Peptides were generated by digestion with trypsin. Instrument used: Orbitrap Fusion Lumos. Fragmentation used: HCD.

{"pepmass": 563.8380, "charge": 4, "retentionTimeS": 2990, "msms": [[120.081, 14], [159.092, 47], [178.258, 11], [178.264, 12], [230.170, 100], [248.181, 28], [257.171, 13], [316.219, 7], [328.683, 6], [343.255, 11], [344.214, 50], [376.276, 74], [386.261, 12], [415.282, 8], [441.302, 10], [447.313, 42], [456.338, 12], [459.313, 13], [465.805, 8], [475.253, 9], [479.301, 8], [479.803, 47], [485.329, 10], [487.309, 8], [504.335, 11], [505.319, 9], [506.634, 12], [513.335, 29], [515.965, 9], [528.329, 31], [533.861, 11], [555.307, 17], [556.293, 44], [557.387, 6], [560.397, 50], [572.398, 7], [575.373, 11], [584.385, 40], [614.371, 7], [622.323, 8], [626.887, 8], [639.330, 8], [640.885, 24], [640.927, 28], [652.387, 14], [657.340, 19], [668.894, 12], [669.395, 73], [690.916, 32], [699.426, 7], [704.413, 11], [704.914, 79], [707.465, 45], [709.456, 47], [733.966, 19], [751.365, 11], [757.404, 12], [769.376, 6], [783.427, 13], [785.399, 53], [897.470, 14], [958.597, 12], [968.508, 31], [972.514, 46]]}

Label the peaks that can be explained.
y1	376.28
y2	447.31
y3	560.40
y4	707.47
b3^2+	415.28
b4	958.60
b4^2+	479.80
b5^2+	528.33
b7^2+	640.89
b8^2+	669.40
b9^2+	704.91
b10^3+	515.97
immonium F	120.08
intact tag	230.17

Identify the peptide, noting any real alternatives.
(tmt)-ELK(tmt)EPPQGAHFLAK(tmt)
Probability: 98%
Could also be: -
Probably co-isolated: (tmt)-NPDTQWITK(tmt)PVHK(tmt), 4+, precursor 563.59. Ions: y2 513.34, b3 556.29, b4 657.34, y4 709.46, b5 785.40